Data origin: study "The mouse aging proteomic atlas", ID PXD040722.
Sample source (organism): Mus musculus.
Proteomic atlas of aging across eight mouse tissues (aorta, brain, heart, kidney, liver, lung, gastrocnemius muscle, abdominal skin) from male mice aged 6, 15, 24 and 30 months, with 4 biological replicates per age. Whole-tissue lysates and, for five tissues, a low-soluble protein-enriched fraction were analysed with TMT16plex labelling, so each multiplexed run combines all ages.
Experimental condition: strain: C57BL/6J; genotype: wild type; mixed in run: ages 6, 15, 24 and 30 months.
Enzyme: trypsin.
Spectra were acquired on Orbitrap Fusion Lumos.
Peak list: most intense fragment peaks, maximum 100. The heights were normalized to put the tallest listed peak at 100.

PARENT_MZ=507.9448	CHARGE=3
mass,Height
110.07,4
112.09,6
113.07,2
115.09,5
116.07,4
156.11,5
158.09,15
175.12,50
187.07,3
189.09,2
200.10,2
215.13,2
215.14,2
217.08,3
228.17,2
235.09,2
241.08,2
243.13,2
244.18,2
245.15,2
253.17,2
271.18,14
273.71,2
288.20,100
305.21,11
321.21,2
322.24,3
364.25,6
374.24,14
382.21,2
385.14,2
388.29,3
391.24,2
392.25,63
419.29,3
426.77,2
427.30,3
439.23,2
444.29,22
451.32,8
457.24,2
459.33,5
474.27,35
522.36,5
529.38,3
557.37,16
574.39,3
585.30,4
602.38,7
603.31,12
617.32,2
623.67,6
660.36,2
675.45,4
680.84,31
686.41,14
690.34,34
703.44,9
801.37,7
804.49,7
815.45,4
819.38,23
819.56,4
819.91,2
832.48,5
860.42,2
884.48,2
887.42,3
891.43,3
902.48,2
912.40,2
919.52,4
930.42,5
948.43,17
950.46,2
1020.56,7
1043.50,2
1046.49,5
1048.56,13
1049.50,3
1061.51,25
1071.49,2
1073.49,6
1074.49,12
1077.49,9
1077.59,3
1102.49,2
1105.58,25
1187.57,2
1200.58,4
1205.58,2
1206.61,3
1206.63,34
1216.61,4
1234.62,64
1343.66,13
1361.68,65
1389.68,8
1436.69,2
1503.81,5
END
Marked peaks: y1 +R (175.12); y2 +L (288.20); y4 +GE (474.27); y5 +E (603.31); y6 +S (690.34); y7 +E (819.38); y8 +E (948.43); y9 +L (1061.51); b3 +[TMTpro]-RLE (703.44); b4 +E (832.48); b5 +S (919.52); b6 +E (1048.56); b7 +G (1105.58); b8 +E (1234.62); y1-NH3 (158.09); y2-NH3 (271.18); y4-NH3 (457.24); y5-H2O (585.30); y7-H2O (801.37); y8-H2O (930.42); y9-H2O (1043.50); b2-NH3 (557.37); b3-NH3 (686.41); b4-NH3 (815.45); b5-NH3 (902.48); b8-H2O (1216.61); a3 (675.45); a4 (804.49); a6 (1020.56); a7 (1077.59); a8 (1206.63); internal EG (187.07); internal ES-CO (189.09); internal LE-CO (215.14); internal ES (217.08); internal LE (243.13); Imm-R-NH3 (112.09); tag ion (305.21)
Sequence: [TMTpro]-RLEESEGELR - 0.99
Monoisotopic mass: 1520.8119 Da; Intensity explained: 60%; Cleavages seen: 9 of 9; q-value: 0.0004; Residues the ladder does not order: none